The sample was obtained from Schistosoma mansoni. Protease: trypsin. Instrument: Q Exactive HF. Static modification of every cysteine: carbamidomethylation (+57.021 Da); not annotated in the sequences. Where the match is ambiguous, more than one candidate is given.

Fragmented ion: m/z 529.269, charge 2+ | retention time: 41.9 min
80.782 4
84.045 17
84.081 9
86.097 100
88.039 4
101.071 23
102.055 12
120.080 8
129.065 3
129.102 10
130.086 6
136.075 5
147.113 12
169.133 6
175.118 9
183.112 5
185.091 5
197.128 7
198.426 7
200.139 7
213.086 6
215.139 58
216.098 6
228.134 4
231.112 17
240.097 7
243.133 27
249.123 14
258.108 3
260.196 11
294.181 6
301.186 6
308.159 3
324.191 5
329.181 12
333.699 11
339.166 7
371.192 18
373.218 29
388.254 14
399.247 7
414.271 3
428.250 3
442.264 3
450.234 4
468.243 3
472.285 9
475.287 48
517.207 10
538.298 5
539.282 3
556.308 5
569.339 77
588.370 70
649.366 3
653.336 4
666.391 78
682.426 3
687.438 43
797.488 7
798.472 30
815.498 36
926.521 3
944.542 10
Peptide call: EFDPPVPTR - 99%
Modified residues: none
Monoisotopic mass: 1056.5240 Da
Intensity explained: 29%
Cleavages seen: 5 of 8
From protein: 26S protease regulatory subunit, putative (A0A3Q0KT73)
Location: 21-29
Measured neutral mass: 1056.523 Da
Order taken from the database: E1-D3, P7-T8
Identified fragments: 175.118 is y1+, 373.218 is y3+, 472.285 is y4+, 569.339 is y5+, 666.391 is y6+, 333.699 is y6++, 228.134 is y4-NH3++, 649.366 is y6-NH3+, 102.055 is a1+, 249.123 is a2+, 294.181 is PPV internal, 84.045 is imm E-H2O, 88.039 is imm D, 120.080 is imm F
Probable co-eluting peptide: LEQVISGALK [z=2] - 147.113 is y1+, 243.133 is b2+, 260.196 is y2+, 371.192 is b3+, 388.254 is y4+, 475.287 is y5+, 588.370 is y6+, 687.438 is y7+, 815.498 is y8+, 944.542 is y9+